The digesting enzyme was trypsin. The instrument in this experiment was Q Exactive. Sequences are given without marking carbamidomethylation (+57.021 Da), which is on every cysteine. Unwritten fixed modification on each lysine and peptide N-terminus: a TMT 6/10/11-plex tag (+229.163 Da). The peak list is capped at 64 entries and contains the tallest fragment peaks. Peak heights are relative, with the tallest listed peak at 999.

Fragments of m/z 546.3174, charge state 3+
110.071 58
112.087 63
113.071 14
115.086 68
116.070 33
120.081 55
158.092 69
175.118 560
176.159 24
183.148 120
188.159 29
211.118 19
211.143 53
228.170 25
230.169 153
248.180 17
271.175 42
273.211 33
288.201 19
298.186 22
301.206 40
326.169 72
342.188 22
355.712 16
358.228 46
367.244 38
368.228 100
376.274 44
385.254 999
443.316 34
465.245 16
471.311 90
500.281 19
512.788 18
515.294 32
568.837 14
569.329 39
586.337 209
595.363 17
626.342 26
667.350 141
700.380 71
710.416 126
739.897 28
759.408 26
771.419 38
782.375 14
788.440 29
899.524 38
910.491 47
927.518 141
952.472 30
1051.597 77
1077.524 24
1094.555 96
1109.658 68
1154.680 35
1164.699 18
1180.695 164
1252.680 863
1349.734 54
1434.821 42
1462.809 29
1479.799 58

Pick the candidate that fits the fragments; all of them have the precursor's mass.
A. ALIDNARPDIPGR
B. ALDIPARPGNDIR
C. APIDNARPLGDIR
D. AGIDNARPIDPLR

Option: D; peptide: AGIDNARPIDPLR. Matched b and y ions: 3 for A, 5 for B, 5 for C and 19 for D.

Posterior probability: 0.99
Annotation: 175.12 is y1 +R, 288.20 is y2 +L, 385.25 is y3 +P, 500.28 is y4 +D, 710.42 is y6 +PI, 355.71 is y6^2, 1051.60 is y9 +NAR, 301.21 is b1 +A, 358.23 is b2 +G, 471.31 is b3 +I, 586.34 is b4 +D, 700.38 is b5 +N, 771.42 is b6 +A, 927.52 is b7 +R, 512.79 is b8^2 +P, 569.33 is b9^2 +I, 1252.68 is b10 +D, 1349.73 is b11 +P, 1462.81 is b12 +L, 158.09 is y1-NH3, 271.18 is y2-NH3, 367.24 is y3-H2O, 368.23 is y3-NH3, 910.49 is b7-NH3, 273.21 is a1, 443.32 is a3, 899.52 is a7, 1434.82 is a12, 183.15 is internal-PI-CO, 211.14 is internal-PI, 326.17 is internal-PID, 342.19 is internal-NAR, 112.09 is Imm-R-NH3, 230.17 is tag ion